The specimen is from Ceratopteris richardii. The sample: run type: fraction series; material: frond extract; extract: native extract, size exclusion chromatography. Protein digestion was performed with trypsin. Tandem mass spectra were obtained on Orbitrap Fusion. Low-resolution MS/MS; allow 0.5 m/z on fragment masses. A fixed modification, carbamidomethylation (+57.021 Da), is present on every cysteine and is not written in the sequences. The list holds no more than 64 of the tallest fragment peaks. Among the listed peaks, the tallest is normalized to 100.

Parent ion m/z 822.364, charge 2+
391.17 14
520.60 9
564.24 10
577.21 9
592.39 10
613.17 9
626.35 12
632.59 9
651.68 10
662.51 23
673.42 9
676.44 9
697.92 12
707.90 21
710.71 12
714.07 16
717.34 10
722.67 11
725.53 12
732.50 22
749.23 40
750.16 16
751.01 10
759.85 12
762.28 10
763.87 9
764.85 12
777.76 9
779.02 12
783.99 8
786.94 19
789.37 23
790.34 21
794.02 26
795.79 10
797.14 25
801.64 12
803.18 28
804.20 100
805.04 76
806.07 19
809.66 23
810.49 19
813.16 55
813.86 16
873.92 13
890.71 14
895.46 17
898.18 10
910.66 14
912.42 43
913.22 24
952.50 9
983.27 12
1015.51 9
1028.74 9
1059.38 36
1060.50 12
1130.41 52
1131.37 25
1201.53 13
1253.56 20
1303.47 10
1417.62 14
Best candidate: LIDTAAM(+15.99)YGDGESER
Probability correct: 0.99
Modified residues: oxidation on M7
Chemical formula: C67H106N18O28S
Calculated mass: 1642.7145 Da
Matched intensity: 35%
Backbone bonds with an ion: 9 of 14
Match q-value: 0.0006
From protein: NADP-dependent oxidoreductase domain-containing protein (KP509_06G066700, A0A8T2UJ66)
Protein positions: 64-78
Measured neutral mass: 1642.713 Da
Residues the ladder does not order: D3-T4, G11-E12, S13-R15
Peak annotations: 391.17 is y3, 577.21 is y5, 732.50 is b7, 749.23 is y7, 750.16 is y7 M+1, 813.16 is precursor-H2O^2, 895.46 is b8, 912.42 is y8, 913.22 is y8 M+1, 952.50 is b9, 1059.38 is y9, 1060.50 is y9 M+1, 1130.41 is y10, 1131.37 is y10 M+1, 1201.53 is y11, 1253.56 is b12, 1417.62 is y13